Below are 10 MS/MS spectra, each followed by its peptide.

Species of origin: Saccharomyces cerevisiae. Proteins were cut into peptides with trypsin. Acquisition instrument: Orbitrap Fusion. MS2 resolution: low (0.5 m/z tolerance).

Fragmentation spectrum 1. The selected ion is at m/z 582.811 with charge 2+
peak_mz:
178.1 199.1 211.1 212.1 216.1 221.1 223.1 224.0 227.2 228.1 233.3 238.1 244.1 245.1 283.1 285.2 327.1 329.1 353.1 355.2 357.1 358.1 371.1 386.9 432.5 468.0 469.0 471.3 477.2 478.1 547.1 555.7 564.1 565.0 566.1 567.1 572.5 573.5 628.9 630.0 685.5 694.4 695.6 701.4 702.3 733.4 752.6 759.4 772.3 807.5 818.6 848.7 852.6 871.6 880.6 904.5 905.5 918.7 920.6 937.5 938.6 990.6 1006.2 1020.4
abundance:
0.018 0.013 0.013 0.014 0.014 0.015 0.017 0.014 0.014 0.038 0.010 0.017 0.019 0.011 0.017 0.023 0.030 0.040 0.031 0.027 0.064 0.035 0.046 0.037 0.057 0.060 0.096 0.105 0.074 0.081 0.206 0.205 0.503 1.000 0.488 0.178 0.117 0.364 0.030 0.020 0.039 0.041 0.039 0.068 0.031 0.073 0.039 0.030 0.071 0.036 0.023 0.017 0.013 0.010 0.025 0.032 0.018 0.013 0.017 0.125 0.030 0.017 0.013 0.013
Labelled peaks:
573.5	parent-H2O++
937.5	y(8)
471.3	y(4)
733.4	y(6)
357.1	y(3)-NH3
694.4	b(6)
228.1	b(2)
938.6	y(8) 13C
880.6	y(7)
285.2	b(3)
990.6	b(9)
Suggested sequence: VQGFYVPQAR, 95%
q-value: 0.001

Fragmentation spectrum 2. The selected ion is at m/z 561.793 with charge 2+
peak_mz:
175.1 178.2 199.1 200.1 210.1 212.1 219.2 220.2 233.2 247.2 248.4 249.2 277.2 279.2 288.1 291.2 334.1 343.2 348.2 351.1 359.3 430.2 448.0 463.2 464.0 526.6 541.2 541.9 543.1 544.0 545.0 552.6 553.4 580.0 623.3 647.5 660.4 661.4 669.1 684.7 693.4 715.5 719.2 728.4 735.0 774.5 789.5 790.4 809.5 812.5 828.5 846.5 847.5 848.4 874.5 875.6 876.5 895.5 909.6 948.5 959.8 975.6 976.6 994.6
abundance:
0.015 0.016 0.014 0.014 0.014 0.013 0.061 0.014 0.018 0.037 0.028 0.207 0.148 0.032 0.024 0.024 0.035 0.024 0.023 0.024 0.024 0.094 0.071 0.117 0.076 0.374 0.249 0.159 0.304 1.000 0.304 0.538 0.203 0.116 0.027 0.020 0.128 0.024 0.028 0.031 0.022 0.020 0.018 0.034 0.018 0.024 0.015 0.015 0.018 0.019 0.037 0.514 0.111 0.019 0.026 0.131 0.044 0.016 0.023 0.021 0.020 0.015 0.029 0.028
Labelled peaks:
552.6	parent-H2O++
846.5	y(8)
249.2	a(2)
277.2	b(2)
660.4	y(6)
463.2	b(4)
847.5	y(8) 13C
430.2	y(4)
828.5	y(8)-H2O
334.1	b(3)
661.4	y(6) 13C
288.1	y(2)
359.3	y(3)
693.4	b(6)
948.5	b(9)
175.1	y(1)
Suggested sequence: YLGETEAALR, 99%
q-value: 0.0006

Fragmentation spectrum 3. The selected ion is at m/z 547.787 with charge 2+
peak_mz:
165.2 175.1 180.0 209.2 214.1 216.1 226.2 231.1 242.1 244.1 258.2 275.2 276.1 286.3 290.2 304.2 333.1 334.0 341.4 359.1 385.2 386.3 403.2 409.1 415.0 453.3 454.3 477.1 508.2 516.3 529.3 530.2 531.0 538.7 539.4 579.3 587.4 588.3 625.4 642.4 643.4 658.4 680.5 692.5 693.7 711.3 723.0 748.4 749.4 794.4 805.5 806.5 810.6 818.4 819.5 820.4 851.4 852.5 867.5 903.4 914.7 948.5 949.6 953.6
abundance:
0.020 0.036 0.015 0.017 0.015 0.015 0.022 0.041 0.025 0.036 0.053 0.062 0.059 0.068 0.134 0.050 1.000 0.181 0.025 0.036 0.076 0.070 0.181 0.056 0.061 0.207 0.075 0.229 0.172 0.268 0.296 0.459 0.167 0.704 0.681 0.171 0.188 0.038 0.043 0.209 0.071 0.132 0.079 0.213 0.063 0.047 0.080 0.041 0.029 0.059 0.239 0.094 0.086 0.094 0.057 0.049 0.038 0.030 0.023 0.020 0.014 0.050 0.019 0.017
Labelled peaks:
538.7	parent-H2O++
516.3	y(4)
805.5	y(7)
477.1	y(8)++
692.5	b(7)
587.4	y(5)
403.2	y(3)
508.2	b(5)
579.3	b(6)
290.2	b(3)
658.4	y(6)
806.5	y(7) 13C
385.2	y(3)-H2O
275.2	y(2)
258.2	y(2)-NH3
948.5	b(9)
820.4	b(8)
588.3	y(5) 13C
949.6	b(9) 13C
Suggested sequence: AAM[Oxidation]FAALQQK, 99%
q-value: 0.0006

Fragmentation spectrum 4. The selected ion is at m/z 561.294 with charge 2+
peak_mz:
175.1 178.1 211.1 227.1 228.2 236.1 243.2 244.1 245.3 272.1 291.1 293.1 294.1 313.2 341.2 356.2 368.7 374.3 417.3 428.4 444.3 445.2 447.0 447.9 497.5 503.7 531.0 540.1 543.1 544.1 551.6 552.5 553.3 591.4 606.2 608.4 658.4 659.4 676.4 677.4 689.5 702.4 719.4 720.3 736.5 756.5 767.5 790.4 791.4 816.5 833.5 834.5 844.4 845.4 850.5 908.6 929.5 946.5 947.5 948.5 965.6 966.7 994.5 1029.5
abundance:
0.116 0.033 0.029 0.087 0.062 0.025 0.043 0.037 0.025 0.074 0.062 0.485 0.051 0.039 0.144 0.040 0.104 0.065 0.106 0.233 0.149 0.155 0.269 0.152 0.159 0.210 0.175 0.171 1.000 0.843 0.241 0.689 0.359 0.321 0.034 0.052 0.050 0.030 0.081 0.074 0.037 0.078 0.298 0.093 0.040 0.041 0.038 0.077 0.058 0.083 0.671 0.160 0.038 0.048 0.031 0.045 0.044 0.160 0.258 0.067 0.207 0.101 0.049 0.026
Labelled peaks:
552.5	parent-H2O++
719.4	y(5)-NH3
947.5	b(8)
428.4	y(3)-NH3
946.5	y(7)-NH3
445.2	y(3)
175.1	y(1)
368.7	y(5)++
720.3	y(5)-NH3 13C
272.1	b(3)
948.5	b(8) 13C
608.4	y(4)
929.5	b(8)-H2O
736.5	y(5)
313.2	y(2)-H2O
850.5	y(6)
Suggested sequence: SAINQYNRR, 99%
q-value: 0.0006

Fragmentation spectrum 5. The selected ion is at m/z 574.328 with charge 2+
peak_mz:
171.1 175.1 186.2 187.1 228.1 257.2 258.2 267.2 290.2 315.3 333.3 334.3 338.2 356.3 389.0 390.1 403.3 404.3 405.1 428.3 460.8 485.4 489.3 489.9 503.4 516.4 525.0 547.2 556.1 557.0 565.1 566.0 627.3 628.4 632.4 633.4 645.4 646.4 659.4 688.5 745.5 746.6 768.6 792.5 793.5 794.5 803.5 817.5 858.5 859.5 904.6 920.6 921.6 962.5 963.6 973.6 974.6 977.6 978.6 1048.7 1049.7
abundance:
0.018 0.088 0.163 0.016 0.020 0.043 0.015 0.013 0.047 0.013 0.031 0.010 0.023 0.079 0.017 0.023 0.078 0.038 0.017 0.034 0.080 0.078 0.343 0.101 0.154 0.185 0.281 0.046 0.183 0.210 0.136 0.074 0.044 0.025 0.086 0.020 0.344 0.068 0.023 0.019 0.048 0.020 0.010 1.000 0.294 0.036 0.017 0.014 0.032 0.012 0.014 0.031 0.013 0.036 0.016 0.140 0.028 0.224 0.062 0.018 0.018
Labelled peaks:
792.5	y(6)
645.4	y(5)
489.3	y(8)++
793.5	y(6) 13C
525.0	y(9)++
977.6	y(8)
516.4	y(4)
503.4	b(5)
973.6	b(9)
565.1	parent-H2O++
175.1	y(1)
632.4	b(6)
460.8	y(7)++
356.3	b(4)
485.4	b(5)-H2O
403.3	y(3)
646.4	y(5) 13C
978.6	y(8) 13C
745.5	b(7)
290.2	y(2)
627.3	y(5)-H2O
858.5	b(8)
920.6	y(7)
974.6	b(9) 13C
338.2	b(4)-H2O
746.6	b(7) 13C
633.4	b(6) 13C
921.6	y(7) 13C
859.5	b(8) 13C
Suggested sequence: VAGKFELLDR, 99%
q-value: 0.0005

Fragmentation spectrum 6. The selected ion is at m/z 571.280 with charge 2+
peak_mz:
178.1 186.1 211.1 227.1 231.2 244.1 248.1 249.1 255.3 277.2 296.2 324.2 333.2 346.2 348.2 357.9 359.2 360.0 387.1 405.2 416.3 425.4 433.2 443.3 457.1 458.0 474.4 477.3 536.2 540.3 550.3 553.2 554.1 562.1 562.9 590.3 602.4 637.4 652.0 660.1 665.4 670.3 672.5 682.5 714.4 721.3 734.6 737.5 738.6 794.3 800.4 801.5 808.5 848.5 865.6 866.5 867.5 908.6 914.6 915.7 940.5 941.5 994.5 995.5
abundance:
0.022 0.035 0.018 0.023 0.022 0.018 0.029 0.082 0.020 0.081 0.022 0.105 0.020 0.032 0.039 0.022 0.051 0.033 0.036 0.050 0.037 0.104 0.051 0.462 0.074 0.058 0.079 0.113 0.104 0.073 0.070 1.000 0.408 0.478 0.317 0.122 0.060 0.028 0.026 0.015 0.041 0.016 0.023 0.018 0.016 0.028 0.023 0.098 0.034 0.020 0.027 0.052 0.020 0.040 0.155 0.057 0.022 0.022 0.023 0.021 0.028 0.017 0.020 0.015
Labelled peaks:
562.1	parent-H2O++
865.6	y(7)
590.3	y(5)
477.3	y(4)
737.5	y(6)
249.1	a(2)
277.2	b(2)
866.5	y(7) 13C
405.2	b(3)
665.4	b(5)
848.5	y(7)-NH3
348.2	y(3)
738.6	y(6) 13C
637.4	a(5)
908.6	b(7)
994.5	y(8)
Suggested sequence: FEQFLENSK, 99%
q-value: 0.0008

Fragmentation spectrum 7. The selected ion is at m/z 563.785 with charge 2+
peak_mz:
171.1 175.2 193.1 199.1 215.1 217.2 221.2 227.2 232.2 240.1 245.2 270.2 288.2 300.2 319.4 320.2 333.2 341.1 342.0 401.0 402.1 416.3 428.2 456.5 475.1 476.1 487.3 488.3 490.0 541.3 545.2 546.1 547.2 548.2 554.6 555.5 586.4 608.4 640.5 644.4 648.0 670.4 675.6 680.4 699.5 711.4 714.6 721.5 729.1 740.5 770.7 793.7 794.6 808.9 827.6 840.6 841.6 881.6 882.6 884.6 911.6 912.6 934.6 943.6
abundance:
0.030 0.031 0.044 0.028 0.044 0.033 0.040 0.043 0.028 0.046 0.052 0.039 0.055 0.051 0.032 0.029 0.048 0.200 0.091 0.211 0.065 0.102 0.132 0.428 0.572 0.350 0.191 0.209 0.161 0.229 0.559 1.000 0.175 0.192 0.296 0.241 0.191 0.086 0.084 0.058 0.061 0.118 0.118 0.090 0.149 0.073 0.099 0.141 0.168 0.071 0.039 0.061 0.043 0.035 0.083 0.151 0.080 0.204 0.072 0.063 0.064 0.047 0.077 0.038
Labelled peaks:
554.6	parent-H2O++
548.2	b(5)
680.4	y(7)
827.6	y(8)
934.6	b(9)
288.2	y(3)-H2O
300.2	b(3)
193.1	y(2)
175.2	y(2)-H2O
171.1	b(2)
Suggested sequence: AVEFTTTALSS, 90%
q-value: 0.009

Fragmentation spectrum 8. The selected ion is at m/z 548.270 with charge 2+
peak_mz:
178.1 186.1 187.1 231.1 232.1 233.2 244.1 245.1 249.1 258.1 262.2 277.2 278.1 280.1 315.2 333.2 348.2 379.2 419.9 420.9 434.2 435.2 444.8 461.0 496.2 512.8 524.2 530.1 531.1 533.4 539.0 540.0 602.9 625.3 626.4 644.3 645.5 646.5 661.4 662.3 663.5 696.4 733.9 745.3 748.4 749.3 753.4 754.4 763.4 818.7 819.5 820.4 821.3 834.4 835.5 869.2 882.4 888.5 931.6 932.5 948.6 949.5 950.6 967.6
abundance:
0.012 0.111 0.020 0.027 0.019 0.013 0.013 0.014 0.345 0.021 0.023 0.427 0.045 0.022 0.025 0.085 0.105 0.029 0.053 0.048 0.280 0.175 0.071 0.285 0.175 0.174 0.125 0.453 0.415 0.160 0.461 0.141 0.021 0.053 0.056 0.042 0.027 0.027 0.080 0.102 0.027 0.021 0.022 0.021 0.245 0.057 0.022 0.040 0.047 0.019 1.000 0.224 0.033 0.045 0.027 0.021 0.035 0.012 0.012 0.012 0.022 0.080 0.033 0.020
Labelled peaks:
819.5	y(7)
539.0	parent-H2O++
277.2	b(2)
249.1	a(2)
748.4	y(6)
533.4	y(4)
348.2	b(3)
949.5	b(8)
749.3	y(6) 13C
950.6	b(8) 13C
948.6	y(8)
Suggested sequence: FEAKSEQEK, 95%
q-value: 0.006

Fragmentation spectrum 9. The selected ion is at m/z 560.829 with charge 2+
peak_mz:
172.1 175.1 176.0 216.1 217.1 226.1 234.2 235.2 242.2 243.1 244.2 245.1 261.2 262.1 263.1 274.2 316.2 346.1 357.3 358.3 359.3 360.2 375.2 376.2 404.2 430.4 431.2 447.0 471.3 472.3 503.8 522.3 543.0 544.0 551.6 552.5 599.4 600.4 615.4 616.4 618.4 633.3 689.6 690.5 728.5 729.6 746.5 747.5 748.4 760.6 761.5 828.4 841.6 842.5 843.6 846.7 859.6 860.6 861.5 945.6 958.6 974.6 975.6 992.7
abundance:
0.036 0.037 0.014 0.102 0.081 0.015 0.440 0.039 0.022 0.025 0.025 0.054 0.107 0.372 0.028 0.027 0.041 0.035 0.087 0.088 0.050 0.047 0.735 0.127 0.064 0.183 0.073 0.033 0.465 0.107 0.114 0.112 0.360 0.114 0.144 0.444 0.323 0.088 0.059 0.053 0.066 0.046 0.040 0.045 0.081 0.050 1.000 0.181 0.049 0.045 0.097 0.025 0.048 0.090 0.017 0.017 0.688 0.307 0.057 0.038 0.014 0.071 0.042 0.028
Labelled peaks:
746.5	y(6)
375.2	b(3)
859.6	y(7)
471.3	y(4)
234.2	a(2)
262.1	b(2)
599.4	y(5)
430.4	y(7)++
747.5	b(6)
376.2	b(3) 13C
503.8	y(8)++
522.3	b(4)
472.3	y(4) 13C
261.2	y(2)
842.5	b(7)-H2O or y(7)-NH3
600.4	y(5) 13C
358.3	b(3)-NH3
357.3	b(3)-H2O or y(3)-NH3
728.5	y(6)-H2O
974.6	b(8)
245.1	b(2)-NH3
729.6	y(6)-H2O 13C
748.4	b(6) 13C
633.3	b(5)-NH3
975.6	b(8) 13C
243.1	y(2)-H2O
Suggested sequence: NFLFKPLNK, 99%
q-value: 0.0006

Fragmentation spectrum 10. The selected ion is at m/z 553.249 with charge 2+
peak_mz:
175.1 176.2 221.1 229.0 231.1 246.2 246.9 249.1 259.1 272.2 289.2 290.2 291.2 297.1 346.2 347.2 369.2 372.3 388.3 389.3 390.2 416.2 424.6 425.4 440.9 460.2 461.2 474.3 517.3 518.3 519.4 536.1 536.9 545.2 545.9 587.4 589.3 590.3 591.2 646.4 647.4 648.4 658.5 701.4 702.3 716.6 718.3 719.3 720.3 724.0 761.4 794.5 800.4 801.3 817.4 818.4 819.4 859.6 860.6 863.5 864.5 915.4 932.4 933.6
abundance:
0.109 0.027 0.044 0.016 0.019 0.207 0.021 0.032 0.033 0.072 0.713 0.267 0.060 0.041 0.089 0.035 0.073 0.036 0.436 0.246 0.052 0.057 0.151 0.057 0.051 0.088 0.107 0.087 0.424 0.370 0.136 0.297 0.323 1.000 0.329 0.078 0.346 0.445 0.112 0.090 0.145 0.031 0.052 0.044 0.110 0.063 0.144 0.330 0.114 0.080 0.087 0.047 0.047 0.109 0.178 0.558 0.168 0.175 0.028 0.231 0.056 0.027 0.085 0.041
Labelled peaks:
545.2	parent-NH3++
289.2	y(2)
388.3	y(3)
517.3	y(4)
589.3	b(5)
817.4	b(7)
718.3	b(6)
175.1	y(1)
646.4	y(5)
346.2	b(3)
460.2	b(4)
272.2	y(2)-NH3
800.4	b(7)-NH3
701.4	b(6)-NH3
231.1	a(2)
Suggested sequence: [Gln->pyro-Glu]-QFSNEEVNR, 99%
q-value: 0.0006